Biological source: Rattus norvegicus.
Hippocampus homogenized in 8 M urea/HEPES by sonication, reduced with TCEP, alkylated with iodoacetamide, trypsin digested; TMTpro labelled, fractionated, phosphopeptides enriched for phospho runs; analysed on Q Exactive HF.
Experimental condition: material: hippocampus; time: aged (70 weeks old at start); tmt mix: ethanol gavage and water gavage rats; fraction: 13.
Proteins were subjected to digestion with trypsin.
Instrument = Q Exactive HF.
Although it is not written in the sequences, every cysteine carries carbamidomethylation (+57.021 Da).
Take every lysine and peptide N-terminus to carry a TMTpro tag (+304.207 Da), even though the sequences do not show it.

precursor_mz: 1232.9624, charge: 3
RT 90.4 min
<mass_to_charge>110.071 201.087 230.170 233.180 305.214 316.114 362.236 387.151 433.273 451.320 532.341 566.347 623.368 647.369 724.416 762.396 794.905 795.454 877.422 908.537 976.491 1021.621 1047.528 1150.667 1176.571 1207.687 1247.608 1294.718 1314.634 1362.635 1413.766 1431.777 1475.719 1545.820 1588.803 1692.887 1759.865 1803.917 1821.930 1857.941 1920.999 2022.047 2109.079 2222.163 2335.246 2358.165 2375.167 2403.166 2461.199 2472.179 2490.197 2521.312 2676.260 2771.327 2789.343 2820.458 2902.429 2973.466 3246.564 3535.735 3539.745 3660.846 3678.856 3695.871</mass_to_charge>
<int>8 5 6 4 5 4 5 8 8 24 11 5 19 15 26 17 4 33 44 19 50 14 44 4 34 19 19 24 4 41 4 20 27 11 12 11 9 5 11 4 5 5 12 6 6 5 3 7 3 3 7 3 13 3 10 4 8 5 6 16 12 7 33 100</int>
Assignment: GAVDDDVAEADIISTVEFNHSGELLATGDK
Estimated confidence: 99%
Other possibilities: none
Formula: C147[13C]14H256N36[15N]4O58 | Share of listed intensity explained: 78% | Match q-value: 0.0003 | Organism: Rattus norvegicus | Stretches of unproven order: none
Fragment matches: 451.320 = y1, 566.347 = y2, 623.368 = y3, 724.416 = y4, 795.454 = y5, 908.537 = y6, 1021.621 = y7, 1150.667 = y8, 1207.687 = y9, 1294.718 = y10, 1431.777 = y11, 1545.820 = y12, 1692.887 = y13, 1821.930 = y14, 1920.999 = y15, 2022.047 = y16, 2109.079 = y17, 2222.163 = y18, 2335.246 = y19, 2521.312 = y21, 2820.458 = y24, 362.236 = b1, 433.273 = b2, 532.341 = b3, 647.369 = b4, 762.396 = b5, 877.422 = b6, 976.491 = b7, 1047.528 = b8, 1176.571 = b9, 1247.608 = b10, 1362.635 = b11, 1475.719 = b12, 1588.803 = b13, 2403.166 = b20, 2490.197 = b21, 2676.260 = b23, 2789.343 = b24, 2902.429 = b25, 2973.466 = b26, 3246.564 = b29, 1413.766 = y11-H2O, 1803.917 = y14-H2O, 1857.941 = b16-H2O, 2472.179 = b21-H2O, 2771.327 = b24-H2O, 2375.167 = a20, 201.087 = internal AE, 316.114 = internal EAD, 387.151 = internal AEAD, 110.071 = Imm-H, 305.214 = tag ion